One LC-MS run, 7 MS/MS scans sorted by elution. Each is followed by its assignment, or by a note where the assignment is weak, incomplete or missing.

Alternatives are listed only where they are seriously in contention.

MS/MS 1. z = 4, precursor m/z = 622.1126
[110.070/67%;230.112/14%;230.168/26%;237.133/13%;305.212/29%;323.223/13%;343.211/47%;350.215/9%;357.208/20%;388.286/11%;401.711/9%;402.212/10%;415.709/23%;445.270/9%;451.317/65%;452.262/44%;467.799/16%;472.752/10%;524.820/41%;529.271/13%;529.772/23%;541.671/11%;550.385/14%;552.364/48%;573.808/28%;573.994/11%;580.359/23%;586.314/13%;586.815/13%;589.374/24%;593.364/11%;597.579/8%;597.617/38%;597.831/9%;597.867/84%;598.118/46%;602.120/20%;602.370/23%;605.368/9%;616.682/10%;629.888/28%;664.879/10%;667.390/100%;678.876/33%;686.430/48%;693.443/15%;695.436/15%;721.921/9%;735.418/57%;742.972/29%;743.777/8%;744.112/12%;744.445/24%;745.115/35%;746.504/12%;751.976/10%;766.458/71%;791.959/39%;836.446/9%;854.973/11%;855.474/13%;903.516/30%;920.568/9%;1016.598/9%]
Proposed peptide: (tmtpro)-K(tmtpro)QS(ph)NPLLIHVDTK(tmtpro), probability 98%
Theoretical neutral mass: 2484.4287 Da
Assigned peaks: 667.390 = y3, 597.867 = parent-H3PO4++++ isotope, 766.458 = y4, 110.070 = imm(H), 451.317 = y1, 735.418 = b7++, 686.430 = b7-H3PO4++, 552.364 = y2, 598.118 = parent-H3PO4++++ 2nd isotope, 452.262 = y5++, 524.820 = b4-H3PO4++, 791.959 = b8++, 597.617 = parent-H3PO4++++, 678.876 = b6++, 903.516 = y5, 742.972 = b8-H3PO4++, 305.212 = tag ion, 629.888 = b6-H3PO4++, 573.808 = b4++, 467.799 = b3-H3PO4++, 237.133 = internal-HV, 573.994 = b9+++, 350.215 = internal-IHV, 1016.598 = y6

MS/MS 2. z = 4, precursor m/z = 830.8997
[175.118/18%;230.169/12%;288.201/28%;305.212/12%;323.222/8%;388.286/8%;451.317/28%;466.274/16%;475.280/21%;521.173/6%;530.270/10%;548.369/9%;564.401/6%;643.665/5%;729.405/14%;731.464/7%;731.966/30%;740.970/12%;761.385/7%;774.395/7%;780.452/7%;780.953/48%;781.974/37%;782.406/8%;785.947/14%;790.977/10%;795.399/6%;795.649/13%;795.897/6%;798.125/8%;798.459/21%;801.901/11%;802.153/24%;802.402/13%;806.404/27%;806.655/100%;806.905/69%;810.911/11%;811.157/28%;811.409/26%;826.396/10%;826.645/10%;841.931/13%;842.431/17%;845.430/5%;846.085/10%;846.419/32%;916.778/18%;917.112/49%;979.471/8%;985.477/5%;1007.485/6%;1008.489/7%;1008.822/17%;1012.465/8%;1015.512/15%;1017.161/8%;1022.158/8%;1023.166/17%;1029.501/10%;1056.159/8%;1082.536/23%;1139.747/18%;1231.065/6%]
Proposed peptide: (tmtpro)-TS(ph)PDSERPPASEPVWERPWSVEEIR, probability 70% or (tmtpro)-T(ph)SPDSERPPASEPVWERPWSVEEIR, probability 10%
Same sequence; the site is what is uncertain.
Assigned peaks, assuming the first: 806.655 = parent-H3PO4++++ isotope, 806.905 = parent-H3PO4++++ 2nd isotope, 917.112 = y23+++ isotope, 288.201 = y2, 806.404 = parent-H3PO4++++, 1082.536 = y18++, 475.280 = b2-H3PO4, 916.778 = y23+++, 175.118 = y1, 842.431 = y13++ isotope, 1015.512 = y8, 841.931 = y13++, 305.212 = tag ion, 846.085 = y21+++, 826.396 = parent-H2O++++, 826.645 = parent-NH3++++, 530.270 = b7-H3PO4++, 774.395 = b5-H3PO4, 985.477 = y16++

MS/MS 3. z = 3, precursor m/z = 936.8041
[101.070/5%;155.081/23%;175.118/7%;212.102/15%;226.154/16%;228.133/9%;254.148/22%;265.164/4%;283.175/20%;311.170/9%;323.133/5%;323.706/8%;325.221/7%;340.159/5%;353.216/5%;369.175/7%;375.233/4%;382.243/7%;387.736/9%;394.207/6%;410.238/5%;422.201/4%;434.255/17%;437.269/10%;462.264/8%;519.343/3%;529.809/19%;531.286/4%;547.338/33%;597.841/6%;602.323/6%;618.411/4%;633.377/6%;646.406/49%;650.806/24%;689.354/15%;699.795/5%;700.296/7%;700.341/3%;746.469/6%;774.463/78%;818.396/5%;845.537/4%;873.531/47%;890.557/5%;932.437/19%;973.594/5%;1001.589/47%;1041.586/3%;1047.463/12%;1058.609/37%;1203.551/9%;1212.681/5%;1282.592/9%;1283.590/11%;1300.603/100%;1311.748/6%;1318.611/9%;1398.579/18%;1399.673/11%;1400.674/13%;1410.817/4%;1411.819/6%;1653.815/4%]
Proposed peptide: (tmtpro)-ELVQVQGPGVVPGVDNESAS(ph)SSIR, probability 90%
Theoretical neutral mass: 2807.4027 Da
Assigned peaks: 1300.603 = y13-H3PO4, 774.463 = b4, 646.406 = b3, 1001.589 = b6, 873.531 = b5, 1058.609 = b7, 547.338 = b2, 650.806 = y13-H3PO4++, 155.081 = internal-GP, 254.148 = internal-PGV, 932.437 = y9-H3PO4, 1398.579 = y13, 434.255 = b1, 212.102 = internal-GPG, 689.354 = y7-H3PO4, 1400.674 = y14-H3PO4 isotope, 1047.463 = y10-H3PO4, 1399.673 = y14-H3PO4, 311.170 = internal-GPGV, 228.133 = internal-VQ, 1203.551 = y12-H3PO4, 462.264 = y4, 369.175 = internal-PGVD, 700.296 = y6, 175.118 = y1, 602.323 = y6-H3PO4, 1411.819 = b11 isotope, 1311.748 = b10, 746.469 = a4, 699.795 = y13++, 340.159 = internal-QGPG, 101.070 = imm(Q), 353.216 = internal-PGVV, 818.396 = y8-H3PO4, 973.594 = a6, 1212.681 = b9, 1410.817 = b11, 845.537 = a5, 618.411 = a3, 531.286 = y5-H3PO4, 375.233 = y3, 519.343 = a2, 700.341 = y14-H3PO4++, 1041.586 = b7-NH3

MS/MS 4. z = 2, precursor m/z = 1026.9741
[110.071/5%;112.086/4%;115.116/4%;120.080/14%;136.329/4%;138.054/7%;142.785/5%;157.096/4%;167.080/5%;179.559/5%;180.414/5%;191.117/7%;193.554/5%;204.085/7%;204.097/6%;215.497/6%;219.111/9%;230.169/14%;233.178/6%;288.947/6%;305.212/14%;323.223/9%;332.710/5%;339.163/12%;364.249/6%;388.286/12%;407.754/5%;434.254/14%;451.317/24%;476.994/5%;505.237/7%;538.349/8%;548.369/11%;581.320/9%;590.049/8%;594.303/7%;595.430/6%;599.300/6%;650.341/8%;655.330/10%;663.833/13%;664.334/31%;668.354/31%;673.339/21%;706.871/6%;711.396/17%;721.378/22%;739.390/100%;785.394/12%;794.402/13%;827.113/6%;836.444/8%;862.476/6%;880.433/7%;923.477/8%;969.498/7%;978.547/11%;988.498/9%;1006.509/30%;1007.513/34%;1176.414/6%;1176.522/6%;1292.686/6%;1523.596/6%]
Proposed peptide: (tmtpro)-EFSAPST(ph)PTGTLEFAGG, probability 85% or (tmtpro)-EFSAPSTPTGT(ph)LEFAGG, probability 5%
Same sequence; the site is what is uncertain.
Theoretical neutral mass: 2051.9414 Da
Assigned peaks, assuming the first: 739.390 = b4, 1007.513 = b7-H3PO4 isotope, 668.354 = b3, 1006.509 = b7-H3PO4, 721.378 = b4-H2O, 711.396 = a4, 120.080 = imm(F), 434.254 = b1, 305.212 = tag ion, 581.320 = b2, 836.444 = b5, 923.477 = b6, 650.341 = b3-H2O, 599.300 = internal-PTGTLE, 204.097 = y3

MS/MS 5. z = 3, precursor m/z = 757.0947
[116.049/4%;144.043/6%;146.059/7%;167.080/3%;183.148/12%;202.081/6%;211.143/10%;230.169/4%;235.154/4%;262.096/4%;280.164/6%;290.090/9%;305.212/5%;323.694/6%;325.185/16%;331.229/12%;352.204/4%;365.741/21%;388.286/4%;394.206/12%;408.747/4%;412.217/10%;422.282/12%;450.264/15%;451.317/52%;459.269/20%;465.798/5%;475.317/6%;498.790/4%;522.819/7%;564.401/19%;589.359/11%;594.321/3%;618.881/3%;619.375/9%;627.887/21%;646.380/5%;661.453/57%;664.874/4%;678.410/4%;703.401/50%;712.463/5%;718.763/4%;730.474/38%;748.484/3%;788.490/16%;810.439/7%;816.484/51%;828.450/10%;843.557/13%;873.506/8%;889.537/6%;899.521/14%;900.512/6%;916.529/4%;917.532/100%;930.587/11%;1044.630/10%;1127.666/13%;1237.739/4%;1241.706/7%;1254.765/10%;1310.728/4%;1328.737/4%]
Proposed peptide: (tmtpro)-GLNGGITPLNSIS(ph)PLK(tmtpro), probability 99%
Theoretical neutral mass: 2268.2740 Da
Assigned peaks: 917.532 = b7, 661.453 = y3, 451.317 = y1, 816.484 = b6, 703.401 = b5, 730.474 = y4-H3PO4, 627.887 = y9-H3PO4++, 365.741 = y4-H3PO4++, 564.401 = y2, 325.185 = internal-PLN, 788.490 = a6, 899.521 = b7-H2O, 1127.666 = b9, 843.557 = y5-H3PO4, 183.148 = internal-PL-CO, 422.282 = y5-H3PO4++, 331.229 = y3++, 930.587 = y6-H3PO4, 589.359 = b3, 828.450 = y4, 1254.765 = y9-H3PO4, 211.143 = internal-PL, 1044.630 = y7-H3PO4, 412.217 = internal-PLNS, 810.439 = y4-H2O, 522.819 = y7-H3PO4++, 1241.706 = b10, 475.317 = b2, 900.512 = b7-NH3, 202.081 = internal-NS, 889.537 = a7, 465.798 = y6-H3PO4++, 305.212 = tag ion, 646.380 = b4, 678.410 = y10-H3PO4++, 1310.728 = b11-H2O, 1328.737 = b11

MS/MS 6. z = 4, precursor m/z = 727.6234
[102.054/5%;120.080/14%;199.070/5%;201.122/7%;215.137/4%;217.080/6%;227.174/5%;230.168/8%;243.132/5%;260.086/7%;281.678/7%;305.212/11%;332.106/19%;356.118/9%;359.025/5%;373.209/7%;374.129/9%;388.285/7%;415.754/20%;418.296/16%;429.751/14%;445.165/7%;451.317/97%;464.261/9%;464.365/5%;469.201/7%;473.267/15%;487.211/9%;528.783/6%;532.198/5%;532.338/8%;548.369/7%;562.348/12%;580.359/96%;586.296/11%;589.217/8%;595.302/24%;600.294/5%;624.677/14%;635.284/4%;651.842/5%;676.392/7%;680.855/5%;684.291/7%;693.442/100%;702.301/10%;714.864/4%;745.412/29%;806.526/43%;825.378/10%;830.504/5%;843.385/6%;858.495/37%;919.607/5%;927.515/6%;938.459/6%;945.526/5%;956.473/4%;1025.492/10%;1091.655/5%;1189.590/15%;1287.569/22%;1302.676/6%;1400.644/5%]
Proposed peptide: (tmtpro)-LNS(ph)GSLSEDLGSAGGSGDIILEK(tmtpro), probability 90% or (tmtpro)-LNSGS(ph)LSEDLGSAGGSGDIILEK(tmtpro), probability 10%
Same sequence; the site is what is uncertain.
Theoretical neutral mass: 2906.4771 Da
Assigned peaks, assuming the first: 693.442 = y3, 451.317 = y1, 580.359 = y2, 806.526 = y4, 858.495 = b6-H3PO4, 745.412 = b5-H3PO4, 1287.569 = b9, 332.106 = internal-SED, 418.296 = b1, 1189.590 = b9-H3PO4, 562.348 = y2-H2O, 305.212 = tag ion, 1025.492 = b7-H2O, 825.378 = b5-H2O, 532.338 = b2, 260.086 = internal-SGD, 201.122 = internal-SL, 281.678 = y2-H2O++, 843.385 = b5, 217.080 = internal-SE, 1302.676 = b10-H3PO4, 938.459 = b6-H2O, 243.132 = internal-LE, 199.070 = internal-SE-H2O, 227.174 = internal-II, 919.607 = y5, 1400.644 = b10, 945.526 = b7-H3PO4, 1091.655 = y7, 102.054 = imm(E), 215.137 = internal-LE-CO, 956.473 = b6

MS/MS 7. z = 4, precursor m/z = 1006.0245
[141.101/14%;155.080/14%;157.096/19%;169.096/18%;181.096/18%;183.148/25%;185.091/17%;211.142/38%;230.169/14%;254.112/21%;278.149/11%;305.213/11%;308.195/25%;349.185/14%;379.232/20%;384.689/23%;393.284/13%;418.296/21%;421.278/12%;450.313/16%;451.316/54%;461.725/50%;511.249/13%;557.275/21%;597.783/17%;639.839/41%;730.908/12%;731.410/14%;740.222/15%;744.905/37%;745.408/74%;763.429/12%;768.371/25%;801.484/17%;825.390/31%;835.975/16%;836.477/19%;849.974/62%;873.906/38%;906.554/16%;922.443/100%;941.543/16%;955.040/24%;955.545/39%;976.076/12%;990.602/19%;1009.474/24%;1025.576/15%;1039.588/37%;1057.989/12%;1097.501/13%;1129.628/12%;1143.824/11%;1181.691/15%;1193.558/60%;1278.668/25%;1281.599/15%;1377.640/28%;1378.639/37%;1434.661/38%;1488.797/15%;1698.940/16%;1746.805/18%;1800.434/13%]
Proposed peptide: (tmtpro)-LRSEPT(ph)PLPLPLPLPAPTPSQGPSPSSPGPGGPGGGGGR, probability 75% or (tmtpro)-LRS(ph)EPTPLPLPLPLPAPTPSQGPSPSSPGPGGPGGGGGR, probability 10%
Same sequence; the site is what is uncertain.
Assigned peaks, assuming the first: 922.443 = y12, 849.974 = b12++, 1193.558 = y15, 461.725 = y12++, 639.839 = b8++, 955.545 = b14++ isotope, 873.906 = y21++, 211.142 = internal-PL, 1434.661 = y18, 1378.639 = y17 isotope, 744.905 = b10++, 825.390 = y11, 1377.640 = y17, 183.148 = internal-PL-CO, 308.195 = internal-PLP, 1278.668 = b8, 768.371 = y10, 955.040 = b14++, 1009.474 = y13, 384.689 = y10++, 557.275 = y7, 418.296 = b1, 379.232 = internal-PLPA, 157.096 = internal-PS-CO, 1746.805 = y21, 169.096 = internal-PA, 185.091 = internal-PS, 1698.940 = b12, 1488.797 = b10, 155.080 = internal-GP, 141.101 = internal-PA-CO, 511.249 = internal-PTPSQ, 1129.628 = b18-NH3++, 421.278 = internal-PLPL, 305.213 = tag ion

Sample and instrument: Phosphoproteomics runs (pSer/pThr/pTyr) of TMT-labelled multiplexed samples, acquired in several TMT batches, each fractionated before LC-MS. Sample conditions: fraction: 7. Digested with trypsin. Precursor fragmentation: HCD.